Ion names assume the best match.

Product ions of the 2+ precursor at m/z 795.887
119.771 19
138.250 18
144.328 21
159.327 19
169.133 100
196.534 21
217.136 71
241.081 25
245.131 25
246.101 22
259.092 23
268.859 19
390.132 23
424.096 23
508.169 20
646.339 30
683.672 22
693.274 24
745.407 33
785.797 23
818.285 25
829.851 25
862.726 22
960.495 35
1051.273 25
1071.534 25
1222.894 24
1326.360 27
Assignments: y5 at 646.339; y6 +V at 745.407; y8 +SQ at 960.495; b2 +LM at 245.131; y9-NH3 at 1071.534; a2 at 217.136; int. MEE at 390.132
Peptide: LMEEQSQVEELQK
How sure: 90%
Other contenders: n/a
Modifications: none
Formula: C66H111N17O26S
Calculated monoisotopic mass: 1589.7607 Da
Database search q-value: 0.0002
Source protein: Protein Hook homolog 3 (HOOK3, A0A671XCD0)
Position in protein: 537-549
Species: Sparus aurata
Measured neutral mass: 1589.759 Da
Order not fixed by the main ion series: L1-M2, E3-Q5, S6-Q7, E9-K13

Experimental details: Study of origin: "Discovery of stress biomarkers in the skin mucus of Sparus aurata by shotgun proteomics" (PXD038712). The sample comes from Sparus aurata. The sample: material: skin mucus; treatment: hypoxia. Digest: trypsin. Acquired on Q Exactive.